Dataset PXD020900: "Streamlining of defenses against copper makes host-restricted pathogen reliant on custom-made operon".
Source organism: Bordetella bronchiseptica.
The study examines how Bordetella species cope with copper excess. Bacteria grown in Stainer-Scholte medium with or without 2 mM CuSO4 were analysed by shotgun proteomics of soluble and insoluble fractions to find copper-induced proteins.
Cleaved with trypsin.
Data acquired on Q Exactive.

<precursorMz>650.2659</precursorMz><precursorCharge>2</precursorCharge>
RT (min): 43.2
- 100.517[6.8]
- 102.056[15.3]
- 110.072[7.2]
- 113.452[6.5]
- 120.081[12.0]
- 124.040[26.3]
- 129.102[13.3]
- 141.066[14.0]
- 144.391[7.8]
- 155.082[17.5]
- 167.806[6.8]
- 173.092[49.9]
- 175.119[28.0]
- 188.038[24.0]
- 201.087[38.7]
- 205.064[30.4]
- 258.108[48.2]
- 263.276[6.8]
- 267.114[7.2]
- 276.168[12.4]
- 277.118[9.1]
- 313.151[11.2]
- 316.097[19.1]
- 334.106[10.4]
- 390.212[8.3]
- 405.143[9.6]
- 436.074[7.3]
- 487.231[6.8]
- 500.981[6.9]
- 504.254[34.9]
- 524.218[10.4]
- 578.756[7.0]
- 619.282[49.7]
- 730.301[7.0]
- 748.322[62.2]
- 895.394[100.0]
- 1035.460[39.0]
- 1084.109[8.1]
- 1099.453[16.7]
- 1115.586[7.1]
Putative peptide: AEGM(+15.99)FEDNNTR (99%)
Molecular formula: C51H78N16O22S
Theoretical neutral mass: 1298.5197 Da
Share of listed intensity explained: 69%
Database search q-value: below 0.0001
Species: Bordetella bronchiseptica
Measured neutral mass: 1298.517 Da
Residues whose order the peaks leave open: A1-E2
Peak labels:
175.119 y1
276.168 y2
390.212 y3
504.254 y4
619.282 y5
748.322 y6
895.394 y7
1099.453 y9
201.087 b2
258.108 b3
405.143 b4
487.231 y4-NH3
173.092 a2
205.064 int. GM(+15.99)
277.118 int. FE
316.097 int. EGM(+15.99)-H2O
334.106 int. EGM(+15.99)
102.056 Imm-E
120.081 Imm-F